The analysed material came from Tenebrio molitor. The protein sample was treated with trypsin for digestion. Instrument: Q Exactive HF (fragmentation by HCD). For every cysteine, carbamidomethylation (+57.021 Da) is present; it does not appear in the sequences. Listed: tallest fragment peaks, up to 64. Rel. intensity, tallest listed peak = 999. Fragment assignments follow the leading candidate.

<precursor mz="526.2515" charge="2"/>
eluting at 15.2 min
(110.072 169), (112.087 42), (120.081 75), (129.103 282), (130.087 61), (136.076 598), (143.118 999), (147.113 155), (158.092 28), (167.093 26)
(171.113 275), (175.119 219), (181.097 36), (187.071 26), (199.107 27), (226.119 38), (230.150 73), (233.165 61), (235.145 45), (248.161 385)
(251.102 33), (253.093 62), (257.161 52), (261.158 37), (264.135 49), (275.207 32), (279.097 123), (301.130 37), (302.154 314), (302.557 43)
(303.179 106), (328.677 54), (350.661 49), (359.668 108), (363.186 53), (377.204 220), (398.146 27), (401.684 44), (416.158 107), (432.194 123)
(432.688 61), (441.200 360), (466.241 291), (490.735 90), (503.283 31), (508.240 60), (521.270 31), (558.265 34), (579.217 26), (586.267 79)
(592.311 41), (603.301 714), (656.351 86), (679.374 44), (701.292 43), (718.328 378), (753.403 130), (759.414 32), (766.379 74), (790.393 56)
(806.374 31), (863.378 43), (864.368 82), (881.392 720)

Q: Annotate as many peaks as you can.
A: 175.119 [y1+ +R] | 303.179 [y2+ +Q] | 466.241 [y3+ +Y] | 603.301 [y4+ +H] | 302.154 [y4++] | 718.328 [y5+ +D] | 359.668 [y5++] | 881.392 [y6+ +Y] | 441.200 [y6++] | 490.735 [y7++ +V] | 171.113 [b2+ +AV] | 586.267 [b5+ +YDH] | 158.092 [y1-NH3+] | 350.661 [y5-H2O++] | 863.378 [y6-H2O+] | 864.368 [y6-NH3+] | 432.194 [y6-H2O++] | 432.688 [y6-NH3++] | 143.118 [a2+] | 558.265 [a5+] | 251.102 [internal YD-CO] | 253.093 [internal DH] | 279.097 [internal YD] | 301.130 [internal HY] | 416.158 [internal YDH] | 579.217 [internal YDHY] | 110.072 [immonium H] | 112.087 [immonium R-NH3] | 136.076 [immonium Y]

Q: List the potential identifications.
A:
1. AVYDHYQR 99%